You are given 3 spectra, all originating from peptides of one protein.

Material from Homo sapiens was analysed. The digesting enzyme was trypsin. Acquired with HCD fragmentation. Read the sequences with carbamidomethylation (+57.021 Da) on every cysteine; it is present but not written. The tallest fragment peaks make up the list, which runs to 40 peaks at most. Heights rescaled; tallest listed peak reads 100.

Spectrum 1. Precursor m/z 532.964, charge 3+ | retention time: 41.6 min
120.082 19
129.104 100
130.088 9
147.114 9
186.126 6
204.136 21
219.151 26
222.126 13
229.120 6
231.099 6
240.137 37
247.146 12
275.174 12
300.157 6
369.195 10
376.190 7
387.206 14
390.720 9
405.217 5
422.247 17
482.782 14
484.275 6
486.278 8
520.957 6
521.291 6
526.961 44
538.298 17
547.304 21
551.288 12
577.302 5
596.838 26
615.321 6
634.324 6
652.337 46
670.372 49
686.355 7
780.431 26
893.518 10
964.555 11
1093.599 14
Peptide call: EKFVEALKTEFAGK
ID confidence: secure, 99%
Peak identities: 120.08 [imm(F)], 129.10 [y1-H2O], 130.09 [y1-NH3], 147.11 [y1], 186.13 [y2-H2O], 204.14 [y2], 219.15 [int. FV-CO], 229.12 [int. VE], 231.10 [int. TE], 240.14 [b2-H2O], 247.15 [int. FV], 275.17 [y3], 300.16 [int. VEA], 376.19 [int. FVE], 387.21 [b3-H2O], 390.72 [y7 2+], 405.22 [b3], 422.25 [y4], 482.78 [y9 2+], 486.28 [b4-H2O], 526.96 [prec-H2O 3+], 538.30 [y10-H2O 2+], 547.30 [y10 2+], 551.29 [y5], 596.84 [y11 2+], 615.32 [b5-H2O], 634.32 [y6-H2O], 652.34 [y6], 670.37 [y12 2+], 686.36 [b6-H2O], 780.43 [y7], 893.52 [y8], 964.56 [y9], 1093.60 [y10]

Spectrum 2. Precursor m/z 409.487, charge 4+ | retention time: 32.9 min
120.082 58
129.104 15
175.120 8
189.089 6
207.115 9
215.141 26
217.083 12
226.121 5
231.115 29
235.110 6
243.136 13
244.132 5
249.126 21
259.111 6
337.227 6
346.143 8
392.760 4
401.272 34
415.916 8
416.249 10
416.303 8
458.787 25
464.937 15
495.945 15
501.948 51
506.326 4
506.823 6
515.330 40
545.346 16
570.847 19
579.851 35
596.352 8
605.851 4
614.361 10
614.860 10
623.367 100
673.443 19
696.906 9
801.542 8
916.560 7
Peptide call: IEFSELDKKEKIR
ID confidence: secure, 99%
Peak identities: 120.08 [imm(F)], 175.12 [y1], 189.09 [int. SE-CO], 207.12 [int. FS-CO], 215.14 [a2], 217.08 [int. SE], 235.11 [int. FS], 243.14 [b2], 244.13 [int. DK], 337.23 [y5 2+], 392.76 [y6-NH3 2+], 401.27 [y6 2+], 415.92 [y10 3+], 416.25 [y10 3+ isotope], 416.30 [y3], 458.79 [y7 2+], 464.94 [y11 3+], 506.33 [y8-H2O 2+], 515.33 [y8 2+], 545.35 [y4], 570.85 [y9-H2O 2+], 579.85 [y9 2+], 614.36 [y10-H2O 2+], 614.86 [y10-NH3 2+], 623.37 [y10 2+], 673.44 [y5], 696.91 [y11 2+], 801.54 [y6], 916.56 [y7]

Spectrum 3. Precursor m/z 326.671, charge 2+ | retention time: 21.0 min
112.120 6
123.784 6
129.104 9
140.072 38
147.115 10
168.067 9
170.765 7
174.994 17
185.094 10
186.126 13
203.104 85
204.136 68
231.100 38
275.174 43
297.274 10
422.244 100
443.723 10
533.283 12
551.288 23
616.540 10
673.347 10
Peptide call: TEFAGK
ID confidence: secure, 99%
Peak identities: 129.10 [y1-H2O], 147.12 [y1], 186.13 [y2-H2O], 203.10 [a2], 204.14 [y2], 231.10 [b2], 275.17 [y3], 422.24 [y4], 551.29 [y5]

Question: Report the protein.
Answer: Phosphomannomutase 1 (PMM1, Q92871).

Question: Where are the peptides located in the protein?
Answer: IEFSELDKKEKIR (151-163), EKFVEALKTEFAGK (164-177), TEFAGK (172-177).

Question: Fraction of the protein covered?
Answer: Together they cover 27 out of 262 residues (10%).